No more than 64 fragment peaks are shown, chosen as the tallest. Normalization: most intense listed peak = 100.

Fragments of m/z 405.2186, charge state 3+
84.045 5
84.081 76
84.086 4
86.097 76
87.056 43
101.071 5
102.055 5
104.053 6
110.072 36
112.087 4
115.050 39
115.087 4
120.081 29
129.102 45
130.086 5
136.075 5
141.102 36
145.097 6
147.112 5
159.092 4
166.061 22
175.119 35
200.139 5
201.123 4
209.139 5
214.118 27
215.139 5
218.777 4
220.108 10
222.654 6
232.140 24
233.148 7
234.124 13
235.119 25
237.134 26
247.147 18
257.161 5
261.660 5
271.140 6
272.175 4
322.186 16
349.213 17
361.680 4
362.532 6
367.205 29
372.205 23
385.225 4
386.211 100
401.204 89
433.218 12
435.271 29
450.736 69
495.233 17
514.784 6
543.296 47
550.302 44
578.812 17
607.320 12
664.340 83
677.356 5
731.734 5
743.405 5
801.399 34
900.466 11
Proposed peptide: AK(+114.04)VHGGDLFR
Estimated confidence: 99%
Modified residues: a diglycine remnant of ubiquitin on K2
Elemental formula: C53H84N18O15
Theoretical neutral mass: 1212.6364 Da
Mass error: -2.0 ppm
Intensity explained: 49%
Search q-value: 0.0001
Order not shown by the fragments: A1-K2
Marked peaks: y1+ +R (175.119); y2+ +F (322.186); y3+ +L (435.271); y7+ (801.399); y7++ (401.204); y8+ +V (900.466); y8++ (450.736); b4+ (550.302); b5+ +G (607.320); b6+ +G (664.340); int(GG-CO) (87.056); int(GG) (115.050); int(VH-CO) (209.139); int(VH) (237.134); imm. L/I (86.097); imm. H (110.072); imm. R-NH3 (112.087); imm. F (120.081)

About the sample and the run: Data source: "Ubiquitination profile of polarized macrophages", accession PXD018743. The sample under study is from Mus musculus. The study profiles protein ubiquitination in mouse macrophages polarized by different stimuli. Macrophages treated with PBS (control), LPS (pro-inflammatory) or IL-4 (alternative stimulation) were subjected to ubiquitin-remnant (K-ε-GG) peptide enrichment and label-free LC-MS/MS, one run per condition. Sample details: material: macrophages; treatment: vehicle (PBS); extract: K-ε-GG ubiquitin remnant peptide enrichment. The peptides come from proteins digested with trypsin. Instrument and fragmentation method: Q Exactive, HCD.